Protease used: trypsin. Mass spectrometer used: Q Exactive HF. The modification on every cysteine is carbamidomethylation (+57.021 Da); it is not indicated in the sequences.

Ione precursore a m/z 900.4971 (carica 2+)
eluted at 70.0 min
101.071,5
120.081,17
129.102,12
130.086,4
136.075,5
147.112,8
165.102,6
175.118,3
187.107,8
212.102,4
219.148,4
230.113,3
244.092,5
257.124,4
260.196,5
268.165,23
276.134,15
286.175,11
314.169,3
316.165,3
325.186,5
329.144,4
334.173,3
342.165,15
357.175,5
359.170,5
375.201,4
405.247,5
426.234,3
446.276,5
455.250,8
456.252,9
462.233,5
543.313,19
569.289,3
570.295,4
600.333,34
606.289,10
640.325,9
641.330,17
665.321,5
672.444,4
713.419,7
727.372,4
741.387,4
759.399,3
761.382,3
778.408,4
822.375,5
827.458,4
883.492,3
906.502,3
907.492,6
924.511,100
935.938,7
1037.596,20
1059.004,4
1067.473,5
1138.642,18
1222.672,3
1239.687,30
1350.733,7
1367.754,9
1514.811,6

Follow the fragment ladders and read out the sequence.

Precursor: m/z 900.4971; charge: 2+; neutral mass: 1798.980 Da.

In the y series, reading runs from the C-terminus and begins at water plus a proton (19.018):
y1 147.112: +128.094 = K
y2 260.196: +113.084 = L/I
y? 543.313: +283.117 = a gap consistent with P + W
y? 600.333: +57.020 = G
y? 713.419: +113.086 = L/I
y? 827.458: +114.039 = N
y? 924.511: +97.053 = P
y? 1037.596: +113.085 = L/I
y? 1138.642: +101.046 = T
y? 1239.687: +101.045 = T
y? 1367.754: +128.067 = Q
y? 1514.811: +147.057 = F
Remaining mass between the last y ion and MH+: 285.18 = an unread stretch

b ions read from the N-terminal end; the starting point is a proton (1.007):
b2 187.107: +186.100 = a gap consistent with S + V
b3 286.175: +99.068 = V

Result: (186.100 Da)VFQTTLPNLG(283.117 Da)LK, incomplete where a mass is shown. Leu and Ile weigh the same, so both are written L.

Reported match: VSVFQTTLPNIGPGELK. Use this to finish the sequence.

186.100: VS, 186.100 by calculation
283.117: PGE, 283.117 by calculation
Peptide mass: 1798.983 Da (calculated).

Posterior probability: 0.99
What each peak is:
- y1 +K, 147.112
- y2 +L, 260.196
- y5 +PGE, 543.313
- y6 +G, 600.333
- y7 +I, 713.419
- y8 +N, 827.458
- y9 +P, 924.511
- y10 +L, 1037.596
- y11 +T, 1138.642
- y12 +T, 1239.687
- y13 +Q, 1367.754
- y14 +F, 1514.811
- b2 +VS, 187.107
- b3 +V, 286.175
- y1-H2O, 129.102
- y1-NH3, 130.086
- y9-H2O, 906.502
- y9-NH3, 907.492
- y12-NH3, 1222.672
- y13-NH3, 1350.733
- b3-H2O, 268.165
- PN internal, 212.102
- QT internal, 230.113
- FQ internal, 276.134
- SVF-H2O internal, 316.165
- LPN internal, 325.186
- SVF internal, 334.173
- VFQ internal, 375.201
- TLPN internal, 426.234
- SVFQ internal, 462.233
- imm. Q, 101.071
- imm. F, 120.081